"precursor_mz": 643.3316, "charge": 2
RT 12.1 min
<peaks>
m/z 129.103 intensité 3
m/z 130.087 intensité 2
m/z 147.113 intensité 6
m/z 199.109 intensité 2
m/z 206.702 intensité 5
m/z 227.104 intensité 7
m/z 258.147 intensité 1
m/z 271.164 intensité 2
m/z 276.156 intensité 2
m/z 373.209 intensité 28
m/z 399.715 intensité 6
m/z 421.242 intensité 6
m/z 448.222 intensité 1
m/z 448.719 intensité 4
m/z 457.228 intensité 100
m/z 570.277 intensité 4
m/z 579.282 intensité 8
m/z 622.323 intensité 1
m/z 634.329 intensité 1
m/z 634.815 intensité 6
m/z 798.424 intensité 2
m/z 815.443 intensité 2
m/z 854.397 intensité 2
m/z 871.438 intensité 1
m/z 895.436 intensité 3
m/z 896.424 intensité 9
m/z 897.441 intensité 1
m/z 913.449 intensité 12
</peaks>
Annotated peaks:
129.10: y(1)-H2O+
130.09: y(1)-NH3+
147.11: y(1)+
199.11: int(PE-CO)
227.10: int(PE)
258.15: y(2)-H2O+
276.16: y(2)+
373.21: y(3)+
399.72: b(7)++
448.22: b(8)-H2O++
448.72: b(8)-NH3++
457.23: b(8)++
570.28: b(10)++
634.33: p-H2O++
634.82: p-NH3++
798.42: b(7)+
895.44: b(8)-H2O+
896.42: b(8)-NH3+
913.45: b(8)+
ID: RRVEAGEDPEK
Probability correct: 0.90
Molecular formula: C52H88N18O20; Precursor error: +5.0 ppm; Intensity explained: 87%; Protein: DNA-directed RNA polymerase subunit Rpo10 (rpo10, P60292); Protein positions: 23-33; Protein's organism: Pyrococcus furiosus; Observed mass: 1284.649 Da; Residues the ladder does not order: R1-E7

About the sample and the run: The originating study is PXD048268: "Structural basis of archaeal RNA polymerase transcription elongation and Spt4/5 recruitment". Derived from Pyrococcus furiosus. Recorded for this sample: material: His-tag affinity eluate from cell lysate; genotype: His-tagged rpoD (RNA polymerase subunit D); treatment: pulldown bait: His-tagged RNA polymerase; time: 12 hours growth; medium: half-strength SME with yeast extract, peptone, pyruvate; setting: 95 °C, anaerobic. Protease: trypsin. Acquisition was done on Q Exactive HF.